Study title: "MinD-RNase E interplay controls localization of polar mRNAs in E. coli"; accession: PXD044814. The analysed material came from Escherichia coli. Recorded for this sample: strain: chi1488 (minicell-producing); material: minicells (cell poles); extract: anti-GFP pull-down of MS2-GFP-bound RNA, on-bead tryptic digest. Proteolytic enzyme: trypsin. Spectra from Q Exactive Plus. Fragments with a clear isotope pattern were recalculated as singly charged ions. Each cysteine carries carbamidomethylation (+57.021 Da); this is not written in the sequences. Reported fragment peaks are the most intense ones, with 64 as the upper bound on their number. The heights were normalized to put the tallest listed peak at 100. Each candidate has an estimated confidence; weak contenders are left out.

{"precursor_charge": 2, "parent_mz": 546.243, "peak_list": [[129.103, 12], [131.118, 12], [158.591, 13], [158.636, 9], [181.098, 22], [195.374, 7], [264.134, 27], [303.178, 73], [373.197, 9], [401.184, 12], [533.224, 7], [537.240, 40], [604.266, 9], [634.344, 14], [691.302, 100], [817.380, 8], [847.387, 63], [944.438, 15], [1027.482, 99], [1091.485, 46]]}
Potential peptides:
1. M(+15.99)PGVSADDQR	very strong
Elemental formula: C42H70N14O18S | Calculated monoisotopic mass: 1090.4713 Da | Explained intensity: 57% | Bonds covered: 6 of 9 | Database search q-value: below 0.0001 | Source protein: Low-affinity inorganic phosphate transporter PitA (pitA, P0AFJ9) | Protein's organism: Escherichia coli | Observed mass: 1090.471 Da | Residues whose order the peaks leave open: G3-V4, Q9-R10
Peak annotations: 691.302: y6+, 303.178: y2+, 847.387: y8+, 537.240: parent-H2O++, 181.098: b2-CH4SO+, 944.438: y9+, 401.184: b4+, 604.266: y5+, 533.224: y4+